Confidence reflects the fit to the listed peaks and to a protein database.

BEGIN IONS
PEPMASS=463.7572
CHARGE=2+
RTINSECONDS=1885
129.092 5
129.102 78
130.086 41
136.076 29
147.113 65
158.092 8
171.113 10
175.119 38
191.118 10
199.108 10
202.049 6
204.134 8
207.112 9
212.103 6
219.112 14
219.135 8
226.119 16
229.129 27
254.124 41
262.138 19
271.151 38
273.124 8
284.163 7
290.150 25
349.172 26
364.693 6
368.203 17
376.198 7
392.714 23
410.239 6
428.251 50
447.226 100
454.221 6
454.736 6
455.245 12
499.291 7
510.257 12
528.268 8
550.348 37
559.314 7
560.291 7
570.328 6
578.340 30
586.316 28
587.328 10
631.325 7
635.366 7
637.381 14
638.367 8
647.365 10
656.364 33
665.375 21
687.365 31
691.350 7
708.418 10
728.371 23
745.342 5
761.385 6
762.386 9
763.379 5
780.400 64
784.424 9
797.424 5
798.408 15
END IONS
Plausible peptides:
1. NRPPLSDK (98%)
Mods: none
Chemical formula: C39H67N13O13
Theoretical neutral mass: 925.4981 Da
Matched intensity: 47%
Cleavages seen: 5 of 7
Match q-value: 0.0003
Protein match: UAP56-interacting factor (FYTTD1, Q96QD9)
Location: 121-128
Taxon: Homo sapiens
Observed mass: 925.500 Da
Order not fixed by the main ion series: N1-R2, P4-L5
Marked peaks:
y1-H2O 129.102
y1-NH3 130.086
y1 147.113
b2-NH3 254.124
y2 262.138
b2 271.151
y3 349.172
b3 368.203
parent-NH3^2 455.245
PPLSD internal 510.257
a5 550.348
y5 559.314
b5 578.340
a6 637.381
b6-H2O 647.365
y6 656.364
b6 665.375
b7-H2O 762.386
b7-NH3 763.379
b7 780.400

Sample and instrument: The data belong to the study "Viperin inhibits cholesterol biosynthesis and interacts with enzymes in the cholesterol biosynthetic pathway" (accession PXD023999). The sample was obtained from Homo sapiens. Recorded for this sample: strain: HEK293T; material: cells; genotype: 3x-FLAG empty vector; treatment: anti-FLAG pull-down; extract: anti-FLAG immunoprecipitation. Enzyme: trypsin. Fragmentation by HCD; spectra measured on Orbitrap Fusion.